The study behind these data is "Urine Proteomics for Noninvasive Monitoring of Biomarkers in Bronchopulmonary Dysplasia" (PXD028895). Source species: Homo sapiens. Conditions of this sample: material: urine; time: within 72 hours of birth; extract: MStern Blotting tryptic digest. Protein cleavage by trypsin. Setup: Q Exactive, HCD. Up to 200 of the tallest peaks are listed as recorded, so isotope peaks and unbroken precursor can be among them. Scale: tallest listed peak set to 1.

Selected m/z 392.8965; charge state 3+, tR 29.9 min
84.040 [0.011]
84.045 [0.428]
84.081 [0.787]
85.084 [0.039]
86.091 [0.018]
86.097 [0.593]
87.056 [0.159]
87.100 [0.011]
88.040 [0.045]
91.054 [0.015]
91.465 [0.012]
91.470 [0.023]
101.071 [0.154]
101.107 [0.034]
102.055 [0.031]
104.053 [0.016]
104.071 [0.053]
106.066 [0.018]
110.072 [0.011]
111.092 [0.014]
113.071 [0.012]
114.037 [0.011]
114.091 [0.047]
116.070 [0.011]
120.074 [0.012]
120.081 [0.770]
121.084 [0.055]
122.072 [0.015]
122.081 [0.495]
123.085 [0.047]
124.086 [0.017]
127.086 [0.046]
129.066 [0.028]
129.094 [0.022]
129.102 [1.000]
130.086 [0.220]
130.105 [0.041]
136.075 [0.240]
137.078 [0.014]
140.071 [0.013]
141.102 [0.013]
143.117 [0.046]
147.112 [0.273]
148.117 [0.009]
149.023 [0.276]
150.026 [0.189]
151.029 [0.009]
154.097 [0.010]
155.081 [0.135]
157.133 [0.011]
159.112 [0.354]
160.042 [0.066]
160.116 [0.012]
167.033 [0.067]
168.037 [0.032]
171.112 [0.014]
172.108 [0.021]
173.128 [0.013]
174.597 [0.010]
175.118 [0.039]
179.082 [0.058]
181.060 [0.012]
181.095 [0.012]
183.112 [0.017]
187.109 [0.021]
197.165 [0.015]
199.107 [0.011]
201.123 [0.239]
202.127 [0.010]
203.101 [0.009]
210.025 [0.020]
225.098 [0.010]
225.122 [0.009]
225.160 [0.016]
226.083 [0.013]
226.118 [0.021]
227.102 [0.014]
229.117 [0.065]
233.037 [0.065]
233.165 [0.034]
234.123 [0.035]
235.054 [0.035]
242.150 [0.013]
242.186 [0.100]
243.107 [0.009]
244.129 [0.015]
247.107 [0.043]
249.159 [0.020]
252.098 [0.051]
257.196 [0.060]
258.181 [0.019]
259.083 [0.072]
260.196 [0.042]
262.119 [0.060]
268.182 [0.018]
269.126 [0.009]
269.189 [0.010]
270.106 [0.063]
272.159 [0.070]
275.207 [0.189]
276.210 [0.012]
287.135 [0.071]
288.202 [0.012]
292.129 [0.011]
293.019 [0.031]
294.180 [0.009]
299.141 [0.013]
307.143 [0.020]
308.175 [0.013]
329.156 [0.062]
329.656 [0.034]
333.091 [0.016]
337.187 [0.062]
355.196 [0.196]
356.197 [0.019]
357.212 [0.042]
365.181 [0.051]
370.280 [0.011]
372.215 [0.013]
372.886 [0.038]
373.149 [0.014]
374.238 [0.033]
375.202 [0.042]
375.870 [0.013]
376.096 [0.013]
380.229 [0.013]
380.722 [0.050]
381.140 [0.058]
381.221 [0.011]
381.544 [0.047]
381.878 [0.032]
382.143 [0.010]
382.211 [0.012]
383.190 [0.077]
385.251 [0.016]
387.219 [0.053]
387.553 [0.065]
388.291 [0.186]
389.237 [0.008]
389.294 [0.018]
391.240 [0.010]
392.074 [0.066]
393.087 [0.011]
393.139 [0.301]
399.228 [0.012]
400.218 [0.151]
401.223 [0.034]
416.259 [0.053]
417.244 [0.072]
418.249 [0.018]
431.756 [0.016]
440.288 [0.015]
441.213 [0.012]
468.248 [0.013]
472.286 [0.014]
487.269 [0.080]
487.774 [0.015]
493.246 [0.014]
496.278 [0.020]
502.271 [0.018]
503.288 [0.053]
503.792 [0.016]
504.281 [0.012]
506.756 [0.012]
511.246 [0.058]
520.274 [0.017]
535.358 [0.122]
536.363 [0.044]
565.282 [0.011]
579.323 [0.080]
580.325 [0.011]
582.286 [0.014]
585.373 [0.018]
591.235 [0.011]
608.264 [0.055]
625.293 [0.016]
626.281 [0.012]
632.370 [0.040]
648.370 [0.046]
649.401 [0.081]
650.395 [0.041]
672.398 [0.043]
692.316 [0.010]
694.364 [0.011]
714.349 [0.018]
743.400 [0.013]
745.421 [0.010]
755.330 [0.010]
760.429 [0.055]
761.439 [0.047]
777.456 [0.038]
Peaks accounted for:
* 147.112 = y1 +K
* 275.207 = y2 +K
* 388.291 = y3 +L
* 535.358 = y4 +F
* 268.182 = y4++
* 649.401 = y5 +N
* 777.456 = y6 +Q
* 389.237 = y6++
* 503.288 = y8++ +DL
* 172.108 = b1 +(+43.01)-K
* 287.135 = b2 +D
* 400.218 = b3 +L
* 129.102 = y1-H2O
* 130.086 = y1-NH3
* 257.196 = y2-H2O
* 258.181 = y2-NH3
* 370.280 = y3-H2O
* 632.370 = y5-NH3
* 760.429 = y6-NH3
* 380.722 = y6-NH3++
* 269.126 = b2-H2O
* 270.106 = b2-NH3
* 383.190 = b3-NH3
* 511.246 = b4-NH3
* 625.293 = b5-NH3
* 387.219 = precursor-NH3+++
* 375.202 = internal-NFL
* 84.045 = immonium Q-NH3
* 84.081 = immonium K-NH3
* 86.097 = immonium L/I
* 87.056 = immonium N
* 88.040 = immonium D
* 101.071 = immonium Q
* 101.107 = immonium K
* 120.081 = immonium F
* 85.084 = immonium K-NH3 isotope
* 87.100 = immonium L/I isotope
* 121.084 = immonium F isotope
* 130.105 = y1-H2O isotope
* 148.117 = y1 isotope
* 276.210 = y2 isotope
* 381.221 = y6-NH3++ isotope
* 387.553 = precursor-NH3+++ isotope
* 389.294 = y3 isotope
* 401.223 = b3 isotope
* 503.792 = y8++ isotope
* 536.363 = y4 isotope
* 761.439 = y6-NH3 isotope
Peptide call: (+43.01)-KDLQNFLKK - very likely
Elemental formula: C53H89N15O15
Mass error: +1.2 ppm
Bond coverage: 8 of 8
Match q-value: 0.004
From protein: Protein S100-A9 (S100A9, P06702)
Residues: 43-51
Protein's organism: Homo sapiens
Precursor neutral mass: 1175.668 Da
Residues the ladder does not order: none